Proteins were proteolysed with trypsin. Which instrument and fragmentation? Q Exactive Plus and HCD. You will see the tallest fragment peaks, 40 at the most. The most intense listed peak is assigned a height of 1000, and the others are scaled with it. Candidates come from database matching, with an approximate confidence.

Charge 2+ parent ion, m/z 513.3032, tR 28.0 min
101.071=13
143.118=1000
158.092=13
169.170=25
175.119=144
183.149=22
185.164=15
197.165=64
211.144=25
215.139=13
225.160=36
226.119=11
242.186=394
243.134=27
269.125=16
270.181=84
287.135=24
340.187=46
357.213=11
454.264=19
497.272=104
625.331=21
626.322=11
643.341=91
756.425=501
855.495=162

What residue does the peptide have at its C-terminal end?
That is arginine (R).

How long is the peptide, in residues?
Its length is 8 residues.

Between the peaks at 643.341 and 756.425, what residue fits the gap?
For a gap of 113.084, the match is leucine or isoleucine (L/I), with residue mass 113.084.

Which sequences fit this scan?
[Carbamidomethyl]-IVIEPLER
Confidence: very likely, 90%
Next best: none

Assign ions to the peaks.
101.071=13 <?>
143.118=1000 <a1>
158.092=13 <y1-17>
169.170=25 <?>
175.119=144 <y1>
183.149=22 <internal PL-28>
185.164=15 <?>
197.165=64 <?>
211.144=25 <internal PL>
215.139=13 <internal IE-28>
225.160=36 <?>
226.119=11 <?>
242.186=394 <a2>
243.134=27 <internal IE>
269.125=16 <?>
270.181=84 <b2>
287.135=24 <y2-17>
340.187=46 <internal IEP>
357.213=11 <?>
454.264=19 <?>
497.272=104 <y4-17>
625.331=21 <y5-18>
626.322=11 <?>
643.341=91 <y5>
756.425=501 <y6>
855.495=162 <y7>

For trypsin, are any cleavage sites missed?
No, none.